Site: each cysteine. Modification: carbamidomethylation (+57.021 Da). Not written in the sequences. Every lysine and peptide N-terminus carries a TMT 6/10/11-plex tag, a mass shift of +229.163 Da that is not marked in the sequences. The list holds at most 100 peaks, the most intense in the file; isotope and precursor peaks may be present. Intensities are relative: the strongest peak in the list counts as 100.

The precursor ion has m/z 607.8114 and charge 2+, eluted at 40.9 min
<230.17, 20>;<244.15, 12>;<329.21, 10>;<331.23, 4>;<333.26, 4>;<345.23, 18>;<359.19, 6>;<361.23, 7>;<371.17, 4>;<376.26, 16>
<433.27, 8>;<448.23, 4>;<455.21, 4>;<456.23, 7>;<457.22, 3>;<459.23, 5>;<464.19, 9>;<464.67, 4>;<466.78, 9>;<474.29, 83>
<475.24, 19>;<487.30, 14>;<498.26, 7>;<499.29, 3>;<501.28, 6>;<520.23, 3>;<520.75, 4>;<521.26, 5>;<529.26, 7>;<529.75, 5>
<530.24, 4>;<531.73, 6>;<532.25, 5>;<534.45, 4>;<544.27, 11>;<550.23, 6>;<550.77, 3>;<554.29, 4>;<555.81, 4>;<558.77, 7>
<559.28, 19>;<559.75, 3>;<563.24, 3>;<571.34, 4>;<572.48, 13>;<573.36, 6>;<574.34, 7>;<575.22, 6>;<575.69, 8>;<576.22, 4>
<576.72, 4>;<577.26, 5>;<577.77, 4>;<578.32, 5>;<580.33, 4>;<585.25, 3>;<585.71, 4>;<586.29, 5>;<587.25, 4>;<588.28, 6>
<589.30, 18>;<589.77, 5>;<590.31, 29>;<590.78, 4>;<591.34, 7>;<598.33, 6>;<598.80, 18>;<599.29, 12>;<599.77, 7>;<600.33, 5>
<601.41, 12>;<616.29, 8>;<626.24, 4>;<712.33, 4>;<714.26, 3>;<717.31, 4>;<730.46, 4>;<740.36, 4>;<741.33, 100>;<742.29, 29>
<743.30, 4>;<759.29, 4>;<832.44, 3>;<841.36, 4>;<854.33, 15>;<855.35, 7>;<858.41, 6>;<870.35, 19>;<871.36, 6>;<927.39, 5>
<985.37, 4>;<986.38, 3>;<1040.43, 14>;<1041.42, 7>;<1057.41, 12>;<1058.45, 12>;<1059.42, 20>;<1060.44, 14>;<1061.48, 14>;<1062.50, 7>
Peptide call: MHQDEGLR
Estimated confidence: 0.99
Competing matches: none found
PTMs: only the fixed ones | Precursor mass error: +0.5 ppm | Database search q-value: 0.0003
Explained peaks: a(1) = 333.26, y(3) = 345.23, b(1) = 361.23, y(4)-H2O = 456.23, b(6)^2 = 464.19, y(4) = 474.29, y(4) iso1 = 475.24, b(2) = 498.26, y(5)-H2O = 571.34, y(5) = 589.30, a(3) = 598.33, precursor-H2O^2 = 598.80, b(3) = 626.24, y(6) = 717.31, b(4) = 741.33, b(4) iso1 = 742.29, y(7) = 854.33, y(7) iso1 = 855.35, b(5) = 870.35, b(5) iso1 = 871.36, b(6) = 927.39, b(7) = 1040.43, b(7) iso1 = 1041.42

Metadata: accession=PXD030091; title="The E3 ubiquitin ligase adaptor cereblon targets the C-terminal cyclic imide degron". Organisms in this study: Homo sapiens and Bos taurus. Sample conditions: strain: HEK293T; material: cells. Digestion was done with trypsin. Tandem mass spectra were obtained on Orbitrap Fusion Lumos by means of CID fragmentation. Expect fragment mass errors of up to 0.5 m/z.